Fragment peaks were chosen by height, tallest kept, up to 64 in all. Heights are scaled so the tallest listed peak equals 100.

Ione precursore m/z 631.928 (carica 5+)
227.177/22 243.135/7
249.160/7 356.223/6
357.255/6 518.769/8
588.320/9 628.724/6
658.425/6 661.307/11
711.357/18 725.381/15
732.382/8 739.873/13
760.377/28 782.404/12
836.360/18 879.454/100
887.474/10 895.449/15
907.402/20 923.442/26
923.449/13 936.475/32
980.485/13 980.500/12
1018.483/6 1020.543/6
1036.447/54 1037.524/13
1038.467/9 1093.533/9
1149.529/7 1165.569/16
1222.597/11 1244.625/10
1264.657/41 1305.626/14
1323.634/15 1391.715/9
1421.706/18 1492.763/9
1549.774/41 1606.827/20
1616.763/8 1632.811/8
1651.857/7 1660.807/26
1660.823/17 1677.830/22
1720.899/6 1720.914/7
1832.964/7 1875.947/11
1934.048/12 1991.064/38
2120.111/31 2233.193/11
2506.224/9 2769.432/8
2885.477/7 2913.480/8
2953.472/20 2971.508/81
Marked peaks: y3 (357.26), y5 (588.32), y6 (725.38), y7 (782.40), y8 (879.45), y9 (980.50), y13 (1421.71), y13^2 (711.36), y14 (1606.83), y17 (1934.05), y18 (1991.06), y19 (2120.11), y20 (2233.19), y24 (2769.43), y26 (2971.51), b6 (661.31), b7 (760.38), b8 (923.44), b9^2 (518.77), b10 (1165.57), b11 (1222.60), b12 (1323.63), y26-18 (2953.47), b12-18 (1305.63), a7 (732.38), a8 (895.45), internal LL (227.18), internal LE (243.14)
Candidate peptides:
#1 ALSDHHVYLEGTLLK[Carbamidomethyl]PNMVTPGHAC[Carbamidomethyl]PIK, moderate
Precursor neutral mass: 3154.604 Da

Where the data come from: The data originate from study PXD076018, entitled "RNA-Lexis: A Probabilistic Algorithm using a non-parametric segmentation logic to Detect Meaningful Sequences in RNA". In terms of species, the sample is from Homo sapiens. The study presents a statistical segmentation method to find variable-length functional sequence motifs in long non-coding RNAs. Mass spectrometry was used to identify proteins bound in RNA pull-down assays with GC-rich motifs of the lncRNA SNHG14. Six pull-down samples were run. Proteolysis: trypsin. MS instrument: Orbitrap Exploris 480. Where isotope peaks gave a fragment's charge, it was converted to its singly charged m/z.